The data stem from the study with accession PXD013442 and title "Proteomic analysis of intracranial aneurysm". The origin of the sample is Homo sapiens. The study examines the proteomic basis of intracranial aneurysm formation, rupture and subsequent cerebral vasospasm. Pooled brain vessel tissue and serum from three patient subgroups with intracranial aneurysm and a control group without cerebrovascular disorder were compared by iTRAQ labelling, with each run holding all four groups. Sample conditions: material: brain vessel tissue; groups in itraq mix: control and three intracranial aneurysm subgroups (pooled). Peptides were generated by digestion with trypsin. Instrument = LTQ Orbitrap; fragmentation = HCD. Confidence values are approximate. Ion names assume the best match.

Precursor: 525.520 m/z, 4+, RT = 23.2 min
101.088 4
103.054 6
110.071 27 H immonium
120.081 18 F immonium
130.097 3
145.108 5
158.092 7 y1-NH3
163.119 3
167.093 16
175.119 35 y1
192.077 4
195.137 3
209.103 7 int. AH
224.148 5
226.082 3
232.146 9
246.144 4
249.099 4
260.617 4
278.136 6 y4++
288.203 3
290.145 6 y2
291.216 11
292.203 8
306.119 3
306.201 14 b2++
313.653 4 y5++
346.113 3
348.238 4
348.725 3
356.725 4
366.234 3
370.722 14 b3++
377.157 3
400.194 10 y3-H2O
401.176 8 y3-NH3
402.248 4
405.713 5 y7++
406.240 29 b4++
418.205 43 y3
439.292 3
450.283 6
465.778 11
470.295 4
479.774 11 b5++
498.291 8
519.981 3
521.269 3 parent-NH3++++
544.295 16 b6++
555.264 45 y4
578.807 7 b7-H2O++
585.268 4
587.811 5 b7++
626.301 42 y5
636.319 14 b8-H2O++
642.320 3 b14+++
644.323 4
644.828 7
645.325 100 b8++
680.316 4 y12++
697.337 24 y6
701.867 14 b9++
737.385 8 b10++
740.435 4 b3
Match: (itraq4)-K(itraq4)H(cam)EAFESDLAAHQDR
Certainty: high
Mods: an iTRAQ 4-plex tag on the N-terminus, an iTRAQ 4-plex tag on K1 and carbamidomethylation on H2
Monoisotopic mass: 2098.0435 Da
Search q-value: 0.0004
Stretches of unproven order: K1-H2